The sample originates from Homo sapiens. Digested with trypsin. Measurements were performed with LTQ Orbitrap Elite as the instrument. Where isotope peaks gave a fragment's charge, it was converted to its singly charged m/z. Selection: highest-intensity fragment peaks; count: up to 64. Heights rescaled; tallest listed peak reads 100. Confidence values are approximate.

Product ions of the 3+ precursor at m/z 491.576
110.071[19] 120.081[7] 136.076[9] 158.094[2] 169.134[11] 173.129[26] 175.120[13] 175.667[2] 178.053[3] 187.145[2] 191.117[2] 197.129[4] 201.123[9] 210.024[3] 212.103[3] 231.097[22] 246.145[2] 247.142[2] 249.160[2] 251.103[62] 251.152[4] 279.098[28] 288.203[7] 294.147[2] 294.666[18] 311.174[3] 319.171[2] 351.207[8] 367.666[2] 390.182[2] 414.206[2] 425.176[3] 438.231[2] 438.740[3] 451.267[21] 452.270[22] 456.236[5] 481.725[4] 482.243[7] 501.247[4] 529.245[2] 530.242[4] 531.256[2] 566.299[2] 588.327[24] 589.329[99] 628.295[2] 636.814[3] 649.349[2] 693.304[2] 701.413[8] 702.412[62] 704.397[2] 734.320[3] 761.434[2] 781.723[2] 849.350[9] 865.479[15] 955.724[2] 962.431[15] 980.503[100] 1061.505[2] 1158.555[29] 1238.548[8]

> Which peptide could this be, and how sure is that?
SLNPVLDYDHGSR (confidence 0.99)

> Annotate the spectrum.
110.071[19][H immonium] 120.081[7][?] 136.076[9][Y immonium] 158.094[2][y1-17] 169.134[11][?] 173.129[26][a2] 175.120[13][y1] 175.667[2][?] 178.053[3][?] 187.145[2][?] 191.117[2][?] 197.129[4][?] 201.123[9][b2] 210.024[3][?] 212.103[3][?] 231.097[22][?] 246.145[2][?] 247.142[2][?] 249.160[2][?] 251.103[62][?] 251.152[4][?] 279.098[28][?] 288.203[7][?] 294.147[2][?] 294.666[18][?] 311.174[3][internal-NPV] 319.171[2][y3] 351.207[8][?] 367.666[2][y6^2+] 390.182[2][?] 414.206[2][?] 425.176[3][y7^2+] 438.231[2][?] 438.740[3][?] 451.267[21][?] 452.270[22][?] 456.236[5][y4] 481.725[4][y8^2+] 482.243[7][?] 501.247[4][?] 529.245[2][?] 530.242[4][?] 531.256[2][y9^2+] 566.299[2][?] 588.327[24][?] 589.329[99][?] 628.295[2][y11-17^2+] 636.814[3][y11^2+] 649.349[2][?] 693.304[2][?] 701.413[8][?] 702.412[62][?] 704.397[2][?] 734.320[3][y6] 761.434[2][?] 781.723[2][?] 849.350[9][y7] 865.479[15][?] 955.724[2][?] 962.431[15][y8] 980.503[100][?] 1061.505[2][y9] 1158.555[29][y10] 1238.548[8][?]

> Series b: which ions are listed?
b2.

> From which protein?
Matrin-3 (MATR3, P43243), residues 195 to 207.